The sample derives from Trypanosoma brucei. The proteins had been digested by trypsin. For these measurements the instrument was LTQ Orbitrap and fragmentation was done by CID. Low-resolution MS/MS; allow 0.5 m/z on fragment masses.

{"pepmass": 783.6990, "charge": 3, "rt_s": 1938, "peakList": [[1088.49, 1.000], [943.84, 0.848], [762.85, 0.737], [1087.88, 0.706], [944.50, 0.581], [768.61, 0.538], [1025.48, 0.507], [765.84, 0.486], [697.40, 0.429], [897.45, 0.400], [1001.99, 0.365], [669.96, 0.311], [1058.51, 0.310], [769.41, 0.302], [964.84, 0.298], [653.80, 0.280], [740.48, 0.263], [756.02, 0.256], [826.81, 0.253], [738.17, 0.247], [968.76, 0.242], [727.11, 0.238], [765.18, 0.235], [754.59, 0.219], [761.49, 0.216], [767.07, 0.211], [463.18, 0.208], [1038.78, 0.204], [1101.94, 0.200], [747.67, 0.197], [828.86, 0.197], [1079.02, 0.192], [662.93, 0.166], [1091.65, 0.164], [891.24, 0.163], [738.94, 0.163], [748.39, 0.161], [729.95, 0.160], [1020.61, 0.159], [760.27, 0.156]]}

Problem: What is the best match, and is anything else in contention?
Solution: M[+15.9949]SLDPDTGKYTVGAEAEM[+15.9949]FVR (confidence 99%)

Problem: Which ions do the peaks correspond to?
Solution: 463.18 [b4], 662.93 [b12(2+)], 697.40 [y5], 727.11 [b14(2+)], 748.39 [a7], 768.61 [y6], 826.81 [b16(2+)], 897.45 [y7], 943.84 [y17(2+)], 964.84 [b18(2+)], 1025.48 [y9], 1038.78 [b19(2+)], 1058.51 [y19(2+)], 1079.02 [b20-18(2+)], 1087.88 [b20(2+)], 1101.94 [y20(2+)]

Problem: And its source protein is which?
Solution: Dihydrolipoamide acetyltransferase component of pyruvate dehydrogenase complex (Tb10.6k15.3080, Q38AK7), residues 397 to 417.